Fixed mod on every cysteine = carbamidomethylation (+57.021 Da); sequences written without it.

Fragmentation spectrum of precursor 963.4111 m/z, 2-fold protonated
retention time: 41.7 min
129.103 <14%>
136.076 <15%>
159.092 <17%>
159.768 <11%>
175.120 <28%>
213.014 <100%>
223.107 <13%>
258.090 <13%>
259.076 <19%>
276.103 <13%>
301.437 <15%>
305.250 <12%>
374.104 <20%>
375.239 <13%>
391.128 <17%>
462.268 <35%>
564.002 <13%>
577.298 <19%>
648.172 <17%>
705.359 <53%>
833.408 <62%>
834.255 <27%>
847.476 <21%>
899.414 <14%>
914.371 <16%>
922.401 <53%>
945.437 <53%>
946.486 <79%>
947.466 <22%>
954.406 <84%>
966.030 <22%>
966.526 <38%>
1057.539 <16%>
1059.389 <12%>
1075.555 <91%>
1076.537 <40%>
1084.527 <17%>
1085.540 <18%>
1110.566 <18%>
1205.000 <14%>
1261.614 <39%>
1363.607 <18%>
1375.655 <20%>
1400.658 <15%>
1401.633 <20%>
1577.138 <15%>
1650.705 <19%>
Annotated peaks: 175.120 y1 +R; 375.239 y3 +SI; 462.268 y4 +S; 577.298 y5 +D; 705.359 y6 +Q; 833.408 y7 +Q; 946.486 y8 +L; 1075.555 y9 +E; 1261.614 y10 +W; 1375.655 y11 +N; 1650.705 y13 +DC; 276.103 b2 +QM[Oxidation]; 391.128 b3 +D; 1057.539 y9-H2O; 258.090 b2-H2O; 259.076 b2-NH3; 374.104 b3-NH3; 648.172 b5-NH3; 834.255 b6-NH3; 954.406 p-H2O++; 159.092 immonium W
Suggested sequence: QM[Oxidation]DCNWELQQDSSIR
Confidence in the match: almost certain, 99%
Precursor error: +1.7 ppm; Matched intensity: 53%; Protein: X-prolyl aminopeptidase (aminopeptidase P) 2, membrane-bound (xpnpep2, Q6ZM25); Residues: 150-164; Organism: Danio rerio

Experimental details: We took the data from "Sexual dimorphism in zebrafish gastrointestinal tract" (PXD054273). Species of origin: Danio rerio. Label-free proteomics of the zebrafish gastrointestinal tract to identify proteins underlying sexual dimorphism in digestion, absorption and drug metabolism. Sample conditions: material: gastrointestinal tract. Proteolysis: trypsin. Spectra from Q Exactive HF, fragmentation method HCD.